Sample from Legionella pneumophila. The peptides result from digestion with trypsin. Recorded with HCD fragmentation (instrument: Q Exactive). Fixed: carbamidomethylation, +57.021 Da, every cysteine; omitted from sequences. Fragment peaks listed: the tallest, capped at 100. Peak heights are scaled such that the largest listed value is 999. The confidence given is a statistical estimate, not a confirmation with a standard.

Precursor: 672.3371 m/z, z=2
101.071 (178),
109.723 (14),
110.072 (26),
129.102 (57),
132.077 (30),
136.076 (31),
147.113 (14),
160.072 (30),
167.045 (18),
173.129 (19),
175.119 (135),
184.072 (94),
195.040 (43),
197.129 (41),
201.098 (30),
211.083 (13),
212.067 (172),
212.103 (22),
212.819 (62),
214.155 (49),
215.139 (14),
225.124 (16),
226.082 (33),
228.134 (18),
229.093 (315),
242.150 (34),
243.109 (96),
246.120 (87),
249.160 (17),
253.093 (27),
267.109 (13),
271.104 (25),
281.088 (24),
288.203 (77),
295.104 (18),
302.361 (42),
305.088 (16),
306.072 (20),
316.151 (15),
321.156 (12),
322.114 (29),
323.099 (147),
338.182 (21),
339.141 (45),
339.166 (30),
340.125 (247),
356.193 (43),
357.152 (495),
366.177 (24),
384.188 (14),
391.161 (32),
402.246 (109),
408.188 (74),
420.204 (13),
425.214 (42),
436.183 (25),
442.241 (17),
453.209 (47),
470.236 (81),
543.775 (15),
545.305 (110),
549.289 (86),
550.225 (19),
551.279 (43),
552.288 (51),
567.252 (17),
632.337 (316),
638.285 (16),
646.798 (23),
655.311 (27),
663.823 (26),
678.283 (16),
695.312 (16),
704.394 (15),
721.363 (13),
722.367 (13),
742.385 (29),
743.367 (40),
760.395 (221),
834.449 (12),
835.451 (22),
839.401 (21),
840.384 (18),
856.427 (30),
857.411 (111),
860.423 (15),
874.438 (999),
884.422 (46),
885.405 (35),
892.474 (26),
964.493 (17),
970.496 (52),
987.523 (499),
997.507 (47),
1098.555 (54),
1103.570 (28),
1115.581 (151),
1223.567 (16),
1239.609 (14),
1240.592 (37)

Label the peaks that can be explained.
[(175.119, "y1 +R"), (288.203, "y2 +L"), (402.246, "y3 +N"), (545.305, "y4 +E[+14.0157]"), (632.337, "y5 +S"), (760.395, "y6 +Q"), (874.438, "y7 +N"), (987.523, "y8 +I"), (1115.581, "y9 +Q"), (229.093, "b2 +NN"), (357.152, "b3 +Q"), (470.236, "b4 +I"), (742.385, "y6-H2O"), (743.367, "y6-NH3"), (856.427, "y7-H2O"), (857.411, "y7-NH3"), (970.496, "y8-NH3"), (1098.555, "y9-NH3"), (549.289, "y9-H2O²⁺"), (211.083, "b2-H2O"), (212.067, "b2-NH3"), (339.141, "b3-H2O"), (340.125, "b3-NH3"), (453.209, "b4-NH3"), (567.252, "b5-NH3"), (695.312, "b6-NH3"), (201.098, "a2"), (442.241, "a4"), (663.823, "prec-NH3²⁺"), (214.155, "internal QI-CO"), (228.134, "internal IN"), (242.150, "internal QI"), (243.109, "internal NQ"), (356.193, "internal NQI"), (101.071, "imm. Q")]

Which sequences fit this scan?
NNQINQSE[+14.0157]NLR
Posterior probability: 90%

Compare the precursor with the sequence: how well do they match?
The computed m/z is 672.3367; the error is therefore +0.5 ppm.

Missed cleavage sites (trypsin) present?
None.

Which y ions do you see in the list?
y1, y2, y3, y4, y5, y6, y7, y8 and y9.

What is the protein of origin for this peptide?
TolC family outer membrane protein (JBK99_12875, A0A378KD96), residues 197 to 207; number of other genes with the same peptide: 4.